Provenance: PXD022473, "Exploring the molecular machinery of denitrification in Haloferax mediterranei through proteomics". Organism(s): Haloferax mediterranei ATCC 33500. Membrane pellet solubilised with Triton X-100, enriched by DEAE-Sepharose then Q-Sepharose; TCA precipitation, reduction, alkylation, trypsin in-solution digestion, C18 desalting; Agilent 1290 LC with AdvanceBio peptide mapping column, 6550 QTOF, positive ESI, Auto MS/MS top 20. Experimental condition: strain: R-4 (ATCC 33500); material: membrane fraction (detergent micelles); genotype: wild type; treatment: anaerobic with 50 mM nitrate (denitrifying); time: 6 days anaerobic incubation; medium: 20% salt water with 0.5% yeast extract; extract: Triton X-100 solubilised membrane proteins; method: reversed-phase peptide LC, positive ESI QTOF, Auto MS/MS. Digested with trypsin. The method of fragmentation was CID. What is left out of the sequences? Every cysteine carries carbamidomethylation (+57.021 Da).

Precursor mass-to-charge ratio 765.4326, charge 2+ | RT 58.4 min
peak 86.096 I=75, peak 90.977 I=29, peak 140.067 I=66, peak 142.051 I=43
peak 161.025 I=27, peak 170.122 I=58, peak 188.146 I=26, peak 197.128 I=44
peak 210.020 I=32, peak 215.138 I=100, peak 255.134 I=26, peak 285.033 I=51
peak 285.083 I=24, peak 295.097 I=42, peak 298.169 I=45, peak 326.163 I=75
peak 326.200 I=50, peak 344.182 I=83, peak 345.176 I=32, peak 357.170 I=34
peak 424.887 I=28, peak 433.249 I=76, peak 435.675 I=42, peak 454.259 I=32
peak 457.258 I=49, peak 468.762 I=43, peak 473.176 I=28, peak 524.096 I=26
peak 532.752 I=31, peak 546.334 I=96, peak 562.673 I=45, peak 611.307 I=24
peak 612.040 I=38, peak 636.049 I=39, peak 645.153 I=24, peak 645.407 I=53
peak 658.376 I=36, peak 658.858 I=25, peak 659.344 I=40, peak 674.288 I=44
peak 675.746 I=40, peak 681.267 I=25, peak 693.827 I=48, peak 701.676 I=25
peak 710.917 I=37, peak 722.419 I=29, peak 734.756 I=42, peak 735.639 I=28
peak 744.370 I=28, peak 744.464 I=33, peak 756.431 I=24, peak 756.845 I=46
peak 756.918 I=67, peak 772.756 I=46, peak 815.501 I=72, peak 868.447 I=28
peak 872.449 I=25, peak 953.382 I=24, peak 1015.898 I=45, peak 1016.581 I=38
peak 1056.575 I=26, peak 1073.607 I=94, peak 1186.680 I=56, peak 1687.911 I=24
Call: LTELGNSAVVLK(carb)SR
Assignment confidence: probable
Modifications: carbamylation on K12; Chemical formula: C65H116N20O22; Calculated mass: 1528.8573 Da; Precursor mass error: -4.3 ppm; Explained intensity: 39%; Protein match: Mechanosensitive ion channel (mscS, I3R3T0); Protein positions: 232-245; Organism: Haloferax mediterranei; Observed mass: 1528.851 Da
Peak assignments: imm. L/I = 86.10; b2-H2O = 197.13; b2 = 215.14; b3 = 344.18; y3 = 433.25; b4 = 457.26; y4 = 546.33; b6-NH3 = 611.31; y5 = 645.41; y12 2+ = 658.38; y6 = 744.46; prec-H2O 2+ = 756.43; prec-NH3 2+ = 756.92; y7 = 815.50; b9-NH3 = 868.45; y9 = 1016.58; y10-NH3 = 1056.58; y10 = 1073.61; y11 = 1186.68